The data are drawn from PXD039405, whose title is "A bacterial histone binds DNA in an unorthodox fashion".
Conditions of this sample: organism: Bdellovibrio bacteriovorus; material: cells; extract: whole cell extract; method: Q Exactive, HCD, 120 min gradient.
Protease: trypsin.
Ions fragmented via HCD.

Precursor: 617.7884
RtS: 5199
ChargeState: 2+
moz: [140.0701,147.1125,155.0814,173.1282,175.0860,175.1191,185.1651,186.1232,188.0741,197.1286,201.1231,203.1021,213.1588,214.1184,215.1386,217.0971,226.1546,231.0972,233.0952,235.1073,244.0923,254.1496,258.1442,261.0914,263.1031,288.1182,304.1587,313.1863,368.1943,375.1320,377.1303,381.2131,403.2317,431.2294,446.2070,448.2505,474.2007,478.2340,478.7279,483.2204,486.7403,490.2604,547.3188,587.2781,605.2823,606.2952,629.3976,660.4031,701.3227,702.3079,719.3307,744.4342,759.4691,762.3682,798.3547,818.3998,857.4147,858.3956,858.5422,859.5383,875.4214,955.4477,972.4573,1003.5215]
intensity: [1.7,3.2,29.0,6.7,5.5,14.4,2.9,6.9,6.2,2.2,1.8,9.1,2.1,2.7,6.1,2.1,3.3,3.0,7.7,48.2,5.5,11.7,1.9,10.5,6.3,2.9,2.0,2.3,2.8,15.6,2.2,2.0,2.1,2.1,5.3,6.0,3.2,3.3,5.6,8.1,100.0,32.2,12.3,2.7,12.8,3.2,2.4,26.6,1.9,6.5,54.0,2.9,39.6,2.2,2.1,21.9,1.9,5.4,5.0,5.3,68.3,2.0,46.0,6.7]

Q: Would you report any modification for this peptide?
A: The answer is no.

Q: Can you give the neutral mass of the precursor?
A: 1233.562 Da, calculated as (m/z − 1.00728) × 2.

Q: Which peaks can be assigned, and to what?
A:
155.08,internal-PG
175.12,y(1)
186.12,internal-VN-CO
214.12,internal-VN
235.11,a(2)
254.15,internal-PGV
263.10,b(2)
304.16,y(2)
368.19,internal-PGVN
403.23,y(3)
478.23,y(9)-NH3++
483.22,internal-PGVND
486.74,y(9)++
490.26,y(4)
587.28,y(5)-H2O
605.28,y(5)
701.32,y(6)-H2O
702.31,y(6)-NH3
719.33,y(6)
818.40,y(7)
857.41,y(8)-H2O
858.40,y(8)-NH3
875.42,y(8)
955.45,y(9)-NH3

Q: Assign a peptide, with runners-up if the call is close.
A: DFPGVNDSVER
Assignment confidence: very high, 99%
Probable co-eluting peptide: MENVVIVSSVR (2+), giving b(2) 261.09, b(3) 375.13, y(4) 448.25, b(4) 474.20, y(5) 547.32, y(6) 660.40, y(7) 759.47, y(8) 858.54